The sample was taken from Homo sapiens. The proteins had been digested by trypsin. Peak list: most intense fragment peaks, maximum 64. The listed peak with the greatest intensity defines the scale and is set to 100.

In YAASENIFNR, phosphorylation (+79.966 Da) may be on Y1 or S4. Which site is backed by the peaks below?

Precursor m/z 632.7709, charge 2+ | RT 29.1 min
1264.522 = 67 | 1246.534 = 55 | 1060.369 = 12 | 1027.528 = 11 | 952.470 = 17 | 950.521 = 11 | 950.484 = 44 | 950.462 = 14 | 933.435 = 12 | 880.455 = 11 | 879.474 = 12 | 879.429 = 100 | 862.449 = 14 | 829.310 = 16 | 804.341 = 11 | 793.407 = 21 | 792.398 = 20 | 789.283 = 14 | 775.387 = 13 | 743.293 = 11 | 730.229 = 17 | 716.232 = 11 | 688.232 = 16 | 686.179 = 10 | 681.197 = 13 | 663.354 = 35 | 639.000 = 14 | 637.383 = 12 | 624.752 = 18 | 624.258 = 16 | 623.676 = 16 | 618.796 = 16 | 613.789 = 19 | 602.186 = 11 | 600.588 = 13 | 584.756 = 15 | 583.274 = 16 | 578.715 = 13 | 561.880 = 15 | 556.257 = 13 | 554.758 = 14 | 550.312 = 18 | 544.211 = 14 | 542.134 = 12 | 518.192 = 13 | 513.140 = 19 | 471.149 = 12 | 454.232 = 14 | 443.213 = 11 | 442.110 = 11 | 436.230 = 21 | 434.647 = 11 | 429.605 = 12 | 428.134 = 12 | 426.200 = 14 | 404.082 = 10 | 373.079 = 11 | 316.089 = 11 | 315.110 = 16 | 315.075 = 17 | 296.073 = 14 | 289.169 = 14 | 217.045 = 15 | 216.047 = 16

b2 at 315.075, y7 at 879.429 and y8 at 950.462 will fit Y1 but will not fit S4. The modification is located at Y1, i.e. Y[Phospho]AASENIFNR.

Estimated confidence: almost certain
Fragment matches:
436.230	y3
663.354	y5
792.398	y6
879.429	y7
950.462	y8
315.075	b2
602.186	b5
716.232	b6
829.310	b7
933.435	y8-NH3
688.232	a6
624.258	parent-NH3++